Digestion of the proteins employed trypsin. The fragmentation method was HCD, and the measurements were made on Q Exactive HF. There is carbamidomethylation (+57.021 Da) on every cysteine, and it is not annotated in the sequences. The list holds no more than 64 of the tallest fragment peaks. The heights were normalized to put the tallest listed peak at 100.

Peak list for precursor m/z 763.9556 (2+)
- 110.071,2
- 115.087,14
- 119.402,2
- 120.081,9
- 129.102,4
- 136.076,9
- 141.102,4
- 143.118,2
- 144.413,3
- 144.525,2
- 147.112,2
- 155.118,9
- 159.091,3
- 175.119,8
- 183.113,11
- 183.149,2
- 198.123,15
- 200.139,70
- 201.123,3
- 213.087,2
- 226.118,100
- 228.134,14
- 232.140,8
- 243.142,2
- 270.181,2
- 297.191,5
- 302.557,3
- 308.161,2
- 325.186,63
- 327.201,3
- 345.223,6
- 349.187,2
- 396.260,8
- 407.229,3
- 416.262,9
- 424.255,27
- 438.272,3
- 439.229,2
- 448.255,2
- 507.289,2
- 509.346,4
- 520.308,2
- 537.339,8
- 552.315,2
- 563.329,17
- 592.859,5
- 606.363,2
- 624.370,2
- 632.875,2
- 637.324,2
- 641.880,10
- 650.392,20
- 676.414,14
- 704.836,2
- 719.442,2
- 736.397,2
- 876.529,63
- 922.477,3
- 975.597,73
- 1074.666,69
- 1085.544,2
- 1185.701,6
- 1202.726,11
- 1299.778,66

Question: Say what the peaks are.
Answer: [(226.118, "int(PQ)"), (975.597, "y9"), (200.139, "a2"), (1074.666, "y10"), (1299.778, "y12"), (325.186, "b3"), (876.529, "y8"), (424.255, "int(PQVV)"), (650.392, "y12++"), (563.329, "y5"), (198.123, "int(PQ-CO)"), (676.414, "y6"), (228.134, "b2"), (1202.726, "y11"), (183.113, "int(LS-H2O)"), (641.880, "y12-NH3++"), (120.081, "imm F"), (416.262, "y4"), (232.140, "y2"), (175.119, "y1"), (537.339, "int(PQVVL)"), (1185.701, "y11-NH3"), (345.223, "y3"), (592.859, "y11-H2O++"), (297.191, "a3"), (201.123, "int(LS)"), (327.201, "int(QVV)"), (438.272, "int(IPQV)"), (624.370, "int(PQVVLS)"), (552.315, "b5"), (308.161, "b3-NH3")]

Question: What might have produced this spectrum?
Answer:
- NIPQVVLSLFALGR (0.99)

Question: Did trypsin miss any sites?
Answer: None present.

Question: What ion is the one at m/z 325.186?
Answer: That peak, m/z 325.186, is b3: the first 3 residues (NIP), charge 1+.

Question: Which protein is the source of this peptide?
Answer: Calponin-homology (CH) domain-containing protein (GEV33_008924, A0A8J6HGR7), residues 95 to 108.

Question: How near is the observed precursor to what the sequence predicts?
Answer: The error is -0.9 ppm, given a calculated m/z of 763.9563.